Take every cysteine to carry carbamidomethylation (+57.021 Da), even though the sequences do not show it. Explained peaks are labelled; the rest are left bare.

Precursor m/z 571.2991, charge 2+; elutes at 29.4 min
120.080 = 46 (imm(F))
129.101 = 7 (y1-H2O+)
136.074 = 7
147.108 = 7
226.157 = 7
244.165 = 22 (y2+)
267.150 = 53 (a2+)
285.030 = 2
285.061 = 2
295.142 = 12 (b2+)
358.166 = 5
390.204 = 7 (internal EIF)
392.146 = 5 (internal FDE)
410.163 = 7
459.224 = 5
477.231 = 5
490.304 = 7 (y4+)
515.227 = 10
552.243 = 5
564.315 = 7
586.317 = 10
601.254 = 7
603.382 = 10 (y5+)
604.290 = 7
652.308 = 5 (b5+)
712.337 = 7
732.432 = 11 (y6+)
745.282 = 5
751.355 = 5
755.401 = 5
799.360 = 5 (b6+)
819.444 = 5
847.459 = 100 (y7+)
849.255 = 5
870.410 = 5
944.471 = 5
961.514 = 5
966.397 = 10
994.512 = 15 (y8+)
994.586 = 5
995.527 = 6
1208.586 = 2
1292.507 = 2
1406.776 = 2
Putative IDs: {"FFDEIFVPK": 0.99}
Elemental formula: C58H80N10O14
Theoretical neutral mass: 1140.5855 Da
Mass error: -1.7 ppm
Matched intensity: 64%
Cleavages seen: 7 of 8
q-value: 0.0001
Stretches of unproven order: P8-K9

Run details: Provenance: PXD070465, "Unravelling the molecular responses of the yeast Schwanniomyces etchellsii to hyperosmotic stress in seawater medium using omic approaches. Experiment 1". Recorded for this sample: organism: Schwanniomyces etchellsii; strain: CECT 11406; material: yeast cells. Proteins were digested with trypsin. Measured on TripleTOF 6600+.